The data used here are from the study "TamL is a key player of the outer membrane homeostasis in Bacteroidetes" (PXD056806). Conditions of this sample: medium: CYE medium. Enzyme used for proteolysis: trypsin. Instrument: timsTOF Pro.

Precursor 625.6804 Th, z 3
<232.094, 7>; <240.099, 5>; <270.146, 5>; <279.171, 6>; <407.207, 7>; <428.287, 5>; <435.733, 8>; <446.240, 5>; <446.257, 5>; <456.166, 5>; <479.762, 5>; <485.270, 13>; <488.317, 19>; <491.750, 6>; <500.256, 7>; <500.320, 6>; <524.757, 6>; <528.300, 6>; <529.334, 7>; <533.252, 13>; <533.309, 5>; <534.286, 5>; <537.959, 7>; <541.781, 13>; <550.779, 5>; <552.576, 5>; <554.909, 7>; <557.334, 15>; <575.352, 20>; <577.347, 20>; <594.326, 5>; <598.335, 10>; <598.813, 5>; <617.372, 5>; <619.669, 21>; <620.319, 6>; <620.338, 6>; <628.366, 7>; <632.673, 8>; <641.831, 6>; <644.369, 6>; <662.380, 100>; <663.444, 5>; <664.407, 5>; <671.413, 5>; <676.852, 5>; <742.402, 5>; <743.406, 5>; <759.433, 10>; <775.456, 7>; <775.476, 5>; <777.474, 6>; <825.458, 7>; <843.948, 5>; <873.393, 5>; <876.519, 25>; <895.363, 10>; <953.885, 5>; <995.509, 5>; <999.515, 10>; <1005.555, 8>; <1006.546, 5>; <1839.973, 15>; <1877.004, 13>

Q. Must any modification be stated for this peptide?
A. No reportable modification.

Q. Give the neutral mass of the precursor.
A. (m/z − 1.00728) × 3 = 1874.019 Da.

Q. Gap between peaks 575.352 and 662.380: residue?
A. For a gap of 87.028, the match is serine (S), with residue mass 87.032.

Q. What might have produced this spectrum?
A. KVSIEANQETLSSILSR, 99%

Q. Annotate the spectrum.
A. [(662.380, "y6"), (876.519, "y8"), (619.669, "prec-H2O(3+)"), (575.352, "y5"), (488.317, "y4"), (557.334, "b5"), (541.781, "b10-H2O(2+)"), (999.515, "b9"), (1005.555, "y9"), (435.733, "b8(2+)"), (500.256, "b9(2+)"), (529.334, "a5"), (628.366, "b6"), (641.831, "b12-H2O(2+)"), (279.171, "b5(2+)"), (491.750, "b9-NH3(2+)"), (644.369, "y6-H2O"), (742.402, "b7"), (775.476, "y7"), (428.287, "b4"), (550.779, "b10(2+)"), (598.813, "b11-NH3(2+)")]

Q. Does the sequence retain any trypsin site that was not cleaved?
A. Yes, 1; the enzyme did not cut after K1.

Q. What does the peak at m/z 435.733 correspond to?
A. mz=435.733; ion=b8(2+); description=the first 8 residues (KVSIEANQ), charge 2+

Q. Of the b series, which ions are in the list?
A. b4, b5, b6, b7, b8, b9 and b10.